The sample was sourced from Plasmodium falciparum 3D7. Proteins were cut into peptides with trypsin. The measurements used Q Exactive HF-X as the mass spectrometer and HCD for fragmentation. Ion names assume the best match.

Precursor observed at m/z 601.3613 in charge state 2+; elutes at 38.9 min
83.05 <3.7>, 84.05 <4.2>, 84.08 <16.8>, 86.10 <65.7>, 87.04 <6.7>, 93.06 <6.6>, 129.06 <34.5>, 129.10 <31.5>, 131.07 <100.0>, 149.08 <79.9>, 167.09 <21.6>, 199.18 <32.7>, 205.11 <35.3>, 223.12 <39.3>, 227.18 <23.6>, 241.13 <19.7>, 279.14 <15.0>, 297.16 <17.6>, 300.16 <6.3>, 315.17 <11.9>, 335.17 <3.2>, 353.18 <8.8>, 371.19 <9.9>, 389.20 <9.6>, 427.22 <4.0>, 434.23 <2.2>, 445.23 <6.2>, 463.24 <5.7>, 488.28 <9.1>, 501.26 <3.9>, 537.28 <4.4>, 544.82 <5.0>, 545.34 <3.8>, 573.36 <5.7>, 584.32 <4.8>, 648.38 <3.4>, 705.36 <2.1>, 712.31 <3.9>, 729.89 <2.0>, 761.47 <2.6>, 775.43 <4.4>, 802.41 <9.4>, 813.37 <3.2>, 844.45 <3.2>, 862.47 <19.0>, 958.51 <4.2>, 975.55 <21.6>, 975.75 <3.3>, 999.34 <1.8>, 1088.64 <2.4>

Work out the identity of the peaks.
86.10 -> immonium L/I; 199.18 -> a2+; 129.10 -> y1-H2O+; 227.18 -> b2+; 975.55 -> y8+; 862.47 -> y7+; 84.08 -> immonium K-NH3; 488.28 -> y8++; 544.82 -> y9++; 775.43 -> y6+; 958.51 -> y8-NH3+; 84.05 -> immonium E-H2O; 545.34 -> y4+; 844.45 -> y7-H2O+; 1088.64 -> y9+

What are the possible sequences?
LLLSTERLEK
Probability: 99%
Alternatives: none

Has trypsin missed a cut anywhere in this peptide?
1, on the C-terminal side of R7.

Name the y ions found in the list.
y4, y6, y7, y8 and y9.

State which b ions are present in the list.
b2.

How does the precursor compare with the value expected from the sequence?
The calculated m/z is 601.3612, so the error is +0.2 ppm.